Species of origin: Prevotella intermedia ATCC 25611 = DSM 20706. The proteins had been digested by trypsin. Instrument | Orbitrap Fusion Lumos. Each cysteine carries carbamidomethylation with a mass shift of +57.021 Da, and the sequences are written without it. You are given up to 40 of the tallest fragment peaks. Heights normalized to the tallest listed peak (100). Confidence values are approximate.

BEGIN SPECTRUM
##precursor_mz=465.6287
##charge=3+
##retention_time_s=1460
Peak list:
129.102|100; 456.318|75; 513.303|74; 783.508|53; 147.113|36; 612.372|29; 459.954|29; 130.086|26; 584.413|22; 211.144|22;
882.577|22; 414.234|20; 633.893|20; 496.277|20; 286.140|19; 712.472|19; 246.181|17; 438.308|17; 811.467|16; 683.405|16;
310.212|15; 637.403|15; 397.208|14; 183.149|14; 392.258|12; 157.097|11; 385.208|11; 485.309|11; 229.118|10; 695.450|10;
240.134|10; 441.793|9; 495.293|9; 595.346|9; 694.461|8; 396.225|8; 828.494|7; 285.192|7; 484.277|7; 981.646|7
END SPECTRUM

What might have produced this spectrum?
KGVEVVAQKPLVK, almost certain, 99%

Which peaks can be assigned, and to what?
y1: 147.113
y2: 246.181
y4: 456.318
y5: 584.413
y6: 712.472
y7: 783.508
y7++: 392.258
y8: 882.577
y8++: 441.793
y9: 981.646
y12++: 633.893
b3: 285.192
b4: 414.234
b5: 513.303
b6: 612.372
b7: 683.405
b8: 811.467
y1-H2O: 129.102
y1-NH3: 130.086
y4-H2O: 438.308
y6-NH3: 695.450
b4-H2O: 396.225
b4-NH3: 397.208
b5-H2O: 495.293
b5-NH3: 496.277
b6-NH3: 595.346
a5: 485.309
p-NH3+++: 459.954
int(GV): 157.097
int(PL-CO): 183.149
int(PL): 211.144
int(VE): 229.118
int(GVE): 286.140
int(PLV): 310.212
int(GVEV): 385.208

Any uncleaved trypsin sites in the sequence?
The chain stayed uncut after K1, which makes 1.

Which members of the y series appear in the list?
y1, y2, y4, y5, y6, y7, y8, y9 and y12.